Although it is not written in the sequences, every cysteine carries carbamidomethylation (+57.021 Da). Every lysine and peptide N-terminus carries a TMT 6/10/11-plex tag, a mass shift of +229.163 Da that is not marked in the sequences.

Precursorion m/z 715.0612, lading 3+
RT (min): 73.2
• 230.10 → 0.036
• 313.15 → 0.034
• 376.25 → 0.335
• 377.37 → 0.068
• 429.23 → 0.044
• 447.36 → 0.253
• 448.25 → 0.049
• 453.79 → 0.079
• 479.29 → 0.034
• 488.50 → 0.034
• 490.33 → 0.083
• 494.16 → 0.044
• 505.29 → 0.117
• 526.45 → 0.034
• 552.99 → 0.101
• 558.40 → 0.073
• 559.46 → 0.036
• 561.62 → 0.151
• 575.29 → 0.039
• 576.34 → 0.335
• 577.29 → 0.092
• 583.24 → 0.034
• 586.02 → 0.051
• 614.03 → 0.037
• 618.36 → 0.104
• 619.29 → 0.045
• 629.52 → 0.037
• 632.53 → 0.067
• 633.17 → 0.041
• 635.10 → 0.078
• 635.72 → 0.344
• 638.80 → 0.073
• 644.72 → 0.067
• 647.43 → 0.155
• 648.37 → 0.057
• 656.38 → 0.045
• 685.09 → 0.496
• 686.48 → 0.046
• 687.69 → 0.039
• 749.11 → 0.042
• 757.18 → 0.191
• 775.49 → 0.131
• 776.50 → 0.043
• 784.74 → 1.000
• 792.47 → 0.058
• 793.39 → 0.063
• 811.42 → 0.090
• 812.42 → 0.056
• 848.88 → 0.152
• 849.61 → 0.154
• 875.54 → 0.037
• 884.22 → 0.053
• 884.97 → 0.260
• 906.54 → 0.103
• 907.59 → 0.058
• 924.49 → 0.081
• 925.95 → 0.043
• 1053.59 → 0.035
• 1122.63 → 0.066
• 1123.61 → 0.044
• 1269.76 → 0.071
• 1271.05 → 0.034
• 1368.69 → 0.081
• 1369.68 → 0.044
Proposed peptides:
1. TYDALLSEFVQAEAK - 0.99
Theoretical neutral mass: 2142.1614 Da
Mass error: +0.2 ppm
Intensity explained: 66%
Cleavages seen: 10 of 14
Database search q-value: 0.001
Protein's organism: Pelagomonas calceolata
Precursor neutral mass: 2142.162 Da
Order taken from the database: T1-Y2, D3-L5, S7-E8
Explained peaks: 376.25 -> y1, 447.36 -> y2, 576.34 -> y3, 647.43 -> y4, 775.49 -> y5, 494.16 -> b2, 793.39 -> b5, 906.54 -> b6, 1122.63 -> b8, 561.62 -> b8^2, 1269.76 -> b9, 635.72 -> b9^2, 1368.69 -> b10, 685.09 -> b10^2, 749.11 -> b11^2, 784.74 -> b12^2, 848.88 -> b13^2, 558.40 -> y3-H2O, 552.99 -> b8-H2O^2, 875.54 -> b14-H2O^2, 377.37 -> y1 iso1, 448.25 -> y2 iso1, 559.46 -> y3-H2O iso1, 577.29 -> y3 iso1, 648.37 -> y4 iso1, 776.50 -> y5 iso1, 907.59 -> b6 iso1, 1123.61 -> b8 iso1, 1369.68 -> b10 iso1

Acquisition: The sample under study is from Pelagomonas calceolata. Sample conditions: strain: CCMP1756; material: cells; medium: Aquil synthetic seawater; mixed conditions: iron replete, deplete and resupply at high and low light, day and night, plus pooled reference; fraction: 10. Protease used: trypsin. Fragmentation: CID; instrument: LTQ Orbitrap Velos. Fragment masses are of low resolution, good to about 0.5 m/z.